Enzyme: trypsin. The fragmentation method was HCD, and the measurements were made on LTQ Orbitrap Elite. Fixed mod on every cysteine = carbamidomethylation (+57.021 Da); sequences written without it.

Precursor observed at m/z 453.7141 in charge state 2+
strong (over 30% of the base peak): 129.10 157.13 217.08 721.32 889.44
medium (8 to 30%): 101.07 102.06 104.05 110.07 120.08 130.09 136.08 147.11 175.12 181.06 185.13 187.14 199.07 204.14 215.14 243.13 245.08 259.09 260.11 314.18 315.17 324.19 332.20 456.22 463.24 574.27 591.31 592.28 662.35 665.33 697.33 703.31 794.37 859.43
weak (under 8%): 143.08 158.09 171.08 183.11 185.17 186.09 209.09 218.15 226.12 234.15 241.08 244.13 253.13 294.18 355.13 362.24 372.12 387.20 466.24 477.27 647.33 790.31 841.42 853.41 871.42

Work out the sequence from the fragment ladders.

For precursor m/z 453.7141 and charge 2+: neutral mass 905.414 Da.

The y series goes from the C-terminus, and its starting value is water plus a proton (19.018):
y1 147.11: +128.09 = K
y2 234.15: +87.04 = S
y3 362.24: +128.09 = K
y4 477.27: +115.03 = D
y5 591.31: +114.04 = N
y6 662.35: +71.04 = A
Remainder from the last y ion to MH+: 244.07 = a gap that could be D + E, or M(+15.99) + P

Combined: <gap 244.07>ANDKSK. These steps give only the mass of each gap.

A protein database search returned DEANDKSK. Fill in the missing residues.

DE accounts for the 244.07 gap (calc. 244.070).
Whole peptide: calculated 905.409 Da, measured 905.414.

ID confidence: firm
Ions assigned: 102.06 immonium E, 129.10 y1-H2O, 130.09 y1-NH3, 147.11 y1, 217.08 a2, 234.15 y2, 245.08 b2, 362.24 y3, 387.20 y7-H2O²⁺, 477.27 y4, 591.31 y5, 662.35 y6